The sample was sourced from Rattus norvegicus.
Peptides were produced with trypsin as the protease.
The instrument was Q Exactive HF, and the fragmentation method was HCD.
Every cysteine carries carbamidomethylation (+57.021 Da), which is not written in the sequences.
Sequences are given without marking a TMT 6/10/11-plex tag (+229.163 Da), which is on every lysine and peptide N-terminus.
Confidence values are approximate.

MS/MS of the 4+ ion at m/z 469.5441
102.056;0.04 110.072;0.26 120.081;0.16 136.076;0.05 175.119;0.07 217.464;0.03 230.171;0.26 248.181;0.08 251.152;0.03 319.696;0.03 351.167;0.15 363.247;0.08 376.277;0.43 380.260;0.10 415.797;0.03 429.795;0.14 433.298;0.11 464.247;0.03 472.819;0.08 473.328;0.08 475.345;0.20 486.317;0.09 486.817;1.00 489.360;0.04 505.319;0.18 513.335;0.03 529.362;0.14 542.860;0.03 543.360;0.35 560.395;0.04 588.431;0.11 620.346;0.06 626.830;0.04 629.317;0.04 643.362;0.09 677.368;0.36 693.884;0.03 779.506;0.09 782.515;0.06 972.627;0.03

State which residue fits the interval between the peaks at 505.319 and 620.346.
The observed gap, 115.027, agrees with the residue mass of aspartate (D), 115.027.

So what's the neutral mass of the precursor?
In daltons, 1874.147, from (m/z − 1.00728) × 4.

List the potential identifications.
KATVNLLGDEK, probability 0.99

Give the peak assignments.
| m/z | ion |
|---|---|
| 102.056 | immonium E |
| 230.171 | intact tag |
| 376.277 | y1 |
| 380.260 | b3++ |
| 429.795 | b4++ |
| 486.817 | b5++ |
| 505.319 | y2 |
| 543.360 | b6++ |
| 620.346 | y3 |
| 677.368 | y4 |
| 972.627 | b5 |

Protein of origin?
Receptor expression-enhancing protein 5 (Reep5, B2RZ37), residues 176 to 186 (not unique: other genes encoding it, 1).

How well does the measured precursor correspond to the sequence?
The error is +1.5 ppm relative to the theoretical m/z of 469.5434.

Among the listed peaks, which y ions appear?
y1, y2, y3 and y4.